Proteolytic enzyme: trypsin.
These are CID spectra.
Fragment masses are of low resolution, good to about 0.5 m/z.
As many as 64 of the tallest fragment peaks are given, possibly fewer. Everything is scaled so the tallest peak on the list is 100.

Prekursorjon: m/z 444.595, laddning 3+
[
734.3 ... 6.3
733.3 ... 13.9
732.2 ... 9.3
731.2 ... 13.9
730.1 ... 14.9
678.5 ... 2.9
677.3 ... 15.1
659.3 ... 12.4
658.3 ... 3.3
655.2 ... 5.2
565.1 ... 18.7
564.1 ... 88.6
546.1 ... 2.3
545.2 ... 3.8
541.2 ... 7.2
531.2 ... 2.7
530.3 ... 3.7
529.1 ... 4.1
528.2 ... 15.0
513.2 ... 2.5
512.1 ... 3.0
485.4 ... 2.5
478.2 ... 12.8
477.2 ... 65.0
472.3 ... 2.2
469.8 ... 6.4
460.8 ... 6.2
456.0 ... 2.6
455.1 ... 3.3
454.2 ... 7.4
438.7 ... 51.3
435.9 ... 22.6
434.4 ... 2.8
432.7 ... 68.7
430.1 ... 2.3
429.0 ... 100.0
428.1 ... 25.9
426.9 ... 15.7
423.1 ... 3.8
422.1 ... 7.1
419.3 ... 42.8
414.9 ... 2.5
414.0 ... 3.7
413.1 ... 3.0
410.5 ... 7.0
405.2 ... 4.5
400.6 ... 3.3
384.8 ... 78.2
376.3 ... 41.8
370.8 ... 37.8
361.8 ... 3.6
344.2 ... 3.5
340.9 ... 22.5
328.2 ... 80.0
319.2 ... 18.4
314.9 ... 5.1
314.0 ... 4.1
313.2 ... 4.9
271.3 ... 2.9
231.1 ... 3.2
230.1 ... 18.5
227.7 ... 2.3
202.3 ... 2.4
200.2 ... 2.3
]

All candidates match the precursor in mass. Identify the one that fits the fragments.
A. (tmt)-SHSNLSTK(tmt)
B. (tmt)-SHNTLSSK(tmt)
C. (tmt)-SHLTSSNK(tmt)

A fits best. Per candidate, the matched b and y ions number 12 for A, 3 for B and 4 for C.

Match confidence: high, 99%
Matched peaks: 376.3 y1; 477.2 y2; 564.1 y3; 677.3 y4; 454.2 b2; 541.2 b3; 655.2 b4; 328.2 b4 2+; 384.8 b5 2+; 428.1 b6 2+; 319.2 b4-H2O 2+; 419.3 b6-H2O 2+; 438.7 prec-H2O 3+; 478.2 y2 isotope; 565.1 y3 isotope; 678.5 y4 isotope